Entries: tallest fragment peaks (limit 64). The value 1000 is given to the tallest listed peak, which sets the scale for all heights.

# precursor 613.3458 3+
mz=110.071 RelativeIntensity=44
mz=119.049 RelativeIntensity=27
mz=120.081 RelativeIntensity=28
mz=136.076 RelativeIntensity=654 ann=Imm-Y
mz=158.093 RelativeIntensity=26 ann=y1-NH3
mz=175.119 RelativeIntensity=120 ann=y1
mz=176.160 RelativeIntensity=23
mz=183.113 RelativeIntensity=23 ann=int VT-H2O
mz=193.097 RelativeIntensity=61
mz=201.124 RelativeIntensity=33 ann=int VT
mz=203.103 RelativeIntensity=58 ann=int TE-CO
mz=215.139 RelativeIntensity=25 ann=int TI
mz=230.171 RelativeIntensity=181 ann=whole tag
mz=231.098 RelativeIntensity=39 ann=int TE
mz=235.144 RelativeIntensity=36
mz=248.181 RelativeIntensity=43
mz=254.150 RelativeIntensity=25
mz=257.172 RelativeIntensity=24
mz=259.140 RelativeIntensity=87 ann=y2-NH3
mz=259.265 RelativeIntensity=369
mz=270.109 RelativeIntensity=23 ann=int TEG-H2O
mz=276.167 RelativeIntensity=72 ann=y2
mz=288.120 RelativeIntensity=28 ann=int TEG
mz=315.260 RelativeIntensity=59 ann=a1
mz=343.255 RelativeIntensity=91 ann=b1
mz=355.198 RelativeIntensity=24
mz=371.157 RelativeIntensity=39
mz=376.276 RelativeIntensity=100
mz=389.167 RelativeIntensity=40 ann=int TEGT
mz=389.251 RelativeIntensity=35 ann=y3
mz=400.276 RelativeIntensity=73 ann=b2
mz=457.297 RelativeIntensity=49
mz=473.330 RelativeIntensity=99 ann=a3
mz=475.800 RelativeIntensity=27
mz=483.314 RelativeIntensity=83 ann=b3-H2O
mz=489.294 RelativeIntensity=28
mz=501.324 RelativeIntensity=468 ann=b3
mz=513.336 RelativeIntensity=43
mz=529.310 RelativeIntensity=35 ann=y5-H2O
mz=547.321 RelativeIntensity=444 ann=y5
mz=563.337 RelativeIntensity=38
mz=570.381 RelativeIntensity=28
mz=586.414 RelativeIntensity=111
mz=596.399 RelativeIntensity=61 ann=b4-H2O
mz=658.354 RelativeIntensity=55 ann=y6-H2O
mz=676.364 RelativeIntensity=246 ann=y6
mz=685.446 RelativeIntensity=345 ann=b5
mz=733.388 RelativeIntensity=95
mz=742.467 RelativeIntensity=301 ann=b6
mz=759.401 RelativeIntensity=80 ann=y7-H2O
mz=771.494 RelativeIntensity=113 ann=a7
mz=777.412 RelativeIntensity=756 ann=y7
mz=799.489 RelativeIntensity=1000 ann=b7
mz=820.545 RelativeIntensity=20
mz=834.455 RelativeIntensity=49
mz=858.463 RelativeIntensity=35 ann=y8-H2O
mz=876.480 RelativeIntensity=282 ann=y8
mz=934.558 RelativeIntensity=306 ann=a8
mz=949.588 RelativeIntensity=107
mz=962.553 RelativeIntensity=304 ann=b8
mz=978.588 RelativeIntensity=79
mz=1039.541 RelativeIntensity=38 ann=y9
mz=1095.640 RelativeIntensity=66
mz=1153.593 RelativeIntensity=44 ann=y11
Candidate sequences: {"(+229.16)-IGTIAGGYVTEGTITR": "99%"}
Mods: a TMT 6/10/11-plex tag on the N-terminus
Theoretical neutral mass: 1837.0148 Da
Share of listed intensity explained: 81%
Source protein: Translation initiation factor IF-2 (infB, P17889)
Protein positions: 637-652
Measured neutral mass: 1837.016 Da

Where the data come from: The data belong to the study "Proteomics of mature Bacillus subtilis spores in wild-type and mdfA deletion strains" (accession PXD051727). Sample origin: Bacillus subtilis PY79. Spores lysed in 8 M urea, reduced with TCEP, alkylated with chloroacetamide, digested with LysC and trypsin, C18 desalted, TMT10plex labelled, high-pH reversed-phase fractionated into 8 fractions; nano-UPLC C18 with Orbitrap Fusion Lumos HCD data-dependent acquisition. The protease here was trypsin.